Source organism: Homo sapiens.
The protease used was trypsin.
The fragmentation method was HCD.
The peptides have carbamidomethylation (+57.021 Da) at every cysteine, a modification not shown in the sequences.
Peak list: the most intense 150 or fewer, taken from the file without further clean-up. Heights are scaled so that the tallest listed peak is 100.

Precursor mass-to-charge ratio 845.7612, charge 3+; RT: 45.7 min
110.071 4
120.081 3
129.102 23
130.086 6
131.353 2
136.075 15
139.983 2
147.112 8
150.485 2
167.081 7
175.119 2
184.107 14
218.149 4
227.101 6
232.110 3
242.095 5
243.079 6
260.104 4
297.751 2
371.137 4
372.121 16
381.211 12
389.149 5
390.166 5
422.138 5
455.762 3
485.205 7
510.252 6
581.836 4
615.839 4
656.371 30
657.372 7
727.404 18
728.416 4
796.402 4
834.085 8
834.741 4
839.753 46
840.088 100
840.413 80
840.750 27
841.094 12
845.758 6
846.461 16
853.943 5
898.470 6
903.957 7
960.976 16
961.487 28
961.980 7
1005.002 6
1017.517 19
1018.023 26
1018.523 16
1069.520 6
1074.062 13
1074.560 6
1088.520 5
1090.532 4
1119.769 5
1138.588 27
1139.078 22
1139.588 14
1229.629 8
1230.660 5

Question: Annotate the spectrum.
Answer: y1 at 147.11, y2 at 218.15, y3 at 381.21, y4 at 510.25, y9 at 1088.52, y13^2+ at 796.40, y15^2+ at 903.96, y16^2+ at 960.98, y17^2+ at 1017.52, y18^2+ at 1074.06, y19^2+ at 1138.59, b2 at 260.10, b3 at 389.15, y1-H2O at 129.10, y1-NH3 at 130.09, b2-H2O at 242.10, b2-NH3 at 243.08, b3-H2O at 371.14, b3-NH3 at 372.12, b4-NH3 at 485.21, b17-NH3^2+ at 1005.00, b18-NH3^2+ at 1069.52, a2 at 232.11, precursor-H2O^3+ at 839.75, precursor-NH3^3+ at 840.09, precursor^3+ at 845.76, immonium H at 110.07, immonium F at 120.08, immonium Y at 136.08, y17^2+ 13C at 1018.02, y17^2+ 13C2 at 1018.52, y18^2+ 13C at 1074.56

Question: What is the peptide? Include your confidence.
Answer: QMELLNTNSRFLHDNIVEYAK, probability 0.99